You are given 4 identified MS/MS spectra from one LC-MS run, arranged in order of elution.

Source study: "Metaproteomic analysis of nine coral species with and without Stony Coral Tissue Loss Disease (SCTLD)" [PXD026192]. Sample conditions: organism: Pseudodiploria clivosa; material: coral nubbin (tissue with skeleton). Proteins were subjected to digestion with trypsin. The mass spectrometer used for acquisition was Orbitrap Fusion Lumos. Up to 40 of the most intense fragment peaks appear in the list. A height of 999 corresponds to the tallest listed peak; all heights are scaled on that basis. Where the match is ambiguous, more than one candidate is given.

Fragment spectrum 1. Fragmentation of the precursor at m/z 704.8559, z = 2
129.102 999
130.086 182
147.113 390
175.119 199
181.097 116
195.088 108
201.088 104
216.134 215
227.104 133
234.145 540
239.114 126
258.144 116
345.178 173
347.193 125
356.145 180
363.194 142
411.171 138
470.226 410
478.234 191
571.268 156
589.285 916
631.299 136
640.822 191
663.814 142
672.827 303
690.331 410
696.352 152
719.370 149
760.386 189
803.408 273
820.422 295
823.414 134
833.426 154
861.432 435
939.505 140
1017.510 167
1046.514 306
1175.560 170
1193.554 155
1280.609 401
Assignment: KSFDQLTPEESK (0.99)
Mods: none; Molecular formula: C61H97N15O23; Precursor error: +6.4 ppm; Cleavages seen: 9 of 11
Ions assigned: 147.113: y1+, 234.145: y2+, 363.194: y3+, 589.285: y5+, 690.331: y6+, 803.408: y7+, 1193.554: y10+, 1280.609: y11+, 216.134: b2+, 478.234: b4+, 719.370: b6+, 820.422: b7+, 1046.514: b9+, 1175.560: b10+, 129.102: y1-H2O+, 130.086: y1-NH3+, 345.178: y3-H2O+, 571.268: y5-H2O+, 227.104: int(PE), 356.145: int(PEE)

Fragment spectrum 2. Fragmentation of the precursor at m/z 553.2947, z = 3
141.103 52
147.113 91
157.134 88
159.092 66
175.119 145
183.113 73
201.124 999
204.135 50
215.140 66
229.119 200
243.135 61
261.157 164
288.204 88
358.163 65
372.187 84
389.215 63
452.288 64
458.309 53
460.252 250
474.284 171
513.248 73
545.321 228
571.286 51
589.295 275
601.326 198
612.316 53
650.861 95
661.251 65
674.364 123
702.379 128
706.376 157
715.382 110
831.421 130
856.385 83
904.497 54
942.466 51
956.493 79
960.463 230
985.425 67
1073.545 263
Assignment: DLEVKLEELEAQGGK (0.99)
Mods: none; Molecular formula: C71H120N18O27; Precursor error: +3.2 ppm; Cleavages seen: 13 of 14
Ions assigned: 147.113: y1+, 204.135: y2+, 261.157: y3+, 389.215: y4+, 460.252: y5+, 589.295: y6+, 702.379: y7+, 831.421: y8+, 960.463: y9+, 1073.545: y10+, 601.326: y11++, 650.861: y12++, 715.382: y13++, 229.119: b2+, 358.163: b3+, 956.493: b8+, 372.187: y4-NH3+, 571.286: y6-H2O+, 706.376: y13-H2O++, 201.124: a2+, 215.140: int(LE-CO), 243.135: int(LE)
Likely interfering peptide: FLHDVEDEEAWIR/3 at m/z 553.60, with 175.119: y1+, 288.204: y2+, 474.284: y3+, 513.248: b4+, 545.321: y4+, 612.316: b5+, 674.364: y5+, 856.385: b7+, 985.425: b8+

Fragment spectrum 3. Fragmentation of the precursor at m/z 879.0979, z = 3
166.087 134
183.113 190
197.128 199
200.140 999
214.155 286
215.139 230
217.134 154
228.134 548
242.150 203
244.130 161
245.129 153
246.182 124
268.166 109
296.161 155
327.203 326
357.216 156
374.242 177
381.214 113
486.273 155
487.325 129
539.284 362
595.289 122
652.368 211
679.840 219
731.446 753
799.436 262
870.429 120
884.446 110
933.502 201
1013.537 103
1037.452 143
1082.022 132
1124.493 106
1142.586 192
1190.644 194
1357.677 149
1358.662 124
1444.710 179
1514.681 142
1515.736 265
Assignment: NLVM(+15.99)SGYSPEHDVSGISDPFIQVK (0.90)
Mods: oxidation on M4; Molecular formula: C116H179N29O39S; Precursor error: +3.1 ppm; Cleavages seen: 9 of 23
Ions assigned: 246.182: y2+, 374.242: y3+, 487.325: y4+, 731.446: y6+, 933.502: y8+, 1190.644: y11+, 884.446: y16++, 228.134: b2+, 327.203: b3+, 357.216: y3-NH3+, 200.140: a2+, 214.155: int(IQ-CO), 217.134: int(PF-CO), 242.150: int(IQ), 244.130: int(VSG), 245.129: int(PF), 486.273: int(PFIQ)

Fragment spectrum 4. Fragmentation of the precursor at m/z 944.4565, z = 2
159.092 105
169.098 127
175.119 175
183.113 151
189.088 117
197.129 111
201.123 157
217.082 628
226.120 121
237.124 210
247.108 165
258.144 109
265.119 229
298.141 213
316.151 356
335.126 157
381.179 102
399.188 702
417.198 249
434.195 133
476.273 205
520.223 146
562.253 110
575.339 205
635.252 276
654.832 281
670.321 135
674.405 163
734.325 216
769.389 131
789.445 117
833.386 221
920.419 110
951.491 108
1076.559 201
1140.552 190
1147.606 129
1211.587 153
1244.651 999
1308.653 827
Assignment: TDVTYPAGFM(+15.99)DVVSIEK (0.99)
Mods: oxidation on M10; Molecular formula: C84H130N18O29S; Precursor error: +0.7 ppm; Cleavages seen: 10 of 16
Ions assigned: 476.273: y4+, 575.339: y5+, 674.405: y6+, 789.445: y7+, 1140.552: y10+, 1211.587: y11+, 1308.653: y12+, 654.832: y12++, 217.082: b2+, 316.151: b3+, 417.198: b4+, 258.144: y2-H2O+, 1076.559: y10-CH4SO+, 1147.606: y11-CH4SO+, 1244.651: y12-CH4SO+, 298.141: b3-H2O+, 399.188: b4-H2O+, 562.253: b5-H2O+, 189.088: a2+, 169.098: int(PA), 183.113: int(VT-H2O), 201.123: int(VT), 226.120: int(PAG), 237.124: int(TY-CO), 247.108: int(TY-H2O), 265.119: int(TY), 520.223: int(PAGFM(+15.99)), 635.252: int(PAGFM(+15.99)D)